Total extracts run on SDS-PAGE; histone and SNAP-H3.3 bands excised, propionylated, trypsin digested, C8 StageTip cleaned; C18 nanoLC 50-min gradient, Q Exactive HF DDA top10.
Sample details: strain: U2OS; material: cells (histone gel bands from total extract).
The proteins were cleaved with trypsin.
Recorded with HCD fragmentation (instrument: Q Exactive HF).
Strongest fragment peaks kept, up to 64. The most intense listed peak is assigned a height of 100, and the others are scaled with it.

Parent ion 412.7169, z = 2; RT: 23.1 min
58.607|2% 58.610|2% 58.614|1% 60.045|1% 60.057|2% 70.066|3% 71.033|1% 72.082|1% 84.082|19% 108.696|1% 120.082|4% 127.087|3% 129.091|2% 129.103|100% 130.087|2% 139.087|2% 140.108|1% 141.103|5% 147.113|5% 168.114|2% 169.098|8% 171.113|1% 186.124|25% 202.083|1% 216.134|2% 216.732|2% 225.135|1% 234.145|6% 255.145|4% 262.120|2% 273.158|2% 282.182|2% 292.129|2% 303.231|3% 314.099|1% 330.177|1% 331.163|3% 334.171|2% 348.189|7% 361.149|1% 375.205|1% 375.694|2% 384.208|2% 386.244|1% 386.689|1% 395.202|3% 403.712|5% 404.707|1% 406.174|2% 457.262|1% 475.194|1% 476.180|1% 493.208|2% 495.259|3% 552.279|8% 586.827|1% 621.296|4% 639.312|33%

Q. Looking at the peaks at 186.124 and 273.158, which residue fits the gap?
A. Gap of 87.034 observed, consistent with residue mass 87.032 for serine (S).

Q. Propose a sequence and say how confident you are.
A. GKSGFNSK
Probability correct: 0.99

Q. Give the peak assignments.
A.
| m/z | ion |
|---|---|
| 60.045 | immonium S |
| 84.082 | immonium K-NH3 |
| 120.082 | immonium F |
| 129.103 | y(1)-H2O |
| 130.087 | y(1)-NH3 |
| 147.113 | y(1) |
| 168.114 | b(2)-H2O |
| 169.098 | b(2)-NH3 |
| 186.124 | b(2) |
| 202.083 | int. NS |
| 216.134 | y(2)-H2O |
| 234.145 | y(2) |
| 255.145 | b(3)-H2O |
| 262.120 | int. FN |
| 273.158 | b(3) |
| 292.129 | int. SGF |
| 330.177 | b(4) |
| 331.163 | y(3)-NH3 |
| 348.189 | y(3) |
| 375.205 | y(7)-H2O++ |
| 375.694 | y(7)-NH3++ |
| 384.208 | y(7)++ |
| 403.712 | precursor-H2O++ |
| 406.174 | int. SGFN |
| 495.259 | y(4) |
| 552.279 | y(5) |
| 621.296 | y(6)-H2O |
| 639.312 | y(6) |

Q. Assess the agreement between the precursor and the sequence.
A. The theoretical m/z is 412.7167, which gives an error of +0.5 ppm.

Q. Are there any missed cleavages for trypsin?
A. The number of missed sites is 1: after K2.

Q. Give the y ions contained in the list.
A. y1, y2, y3, y4, y5, y6 and y7.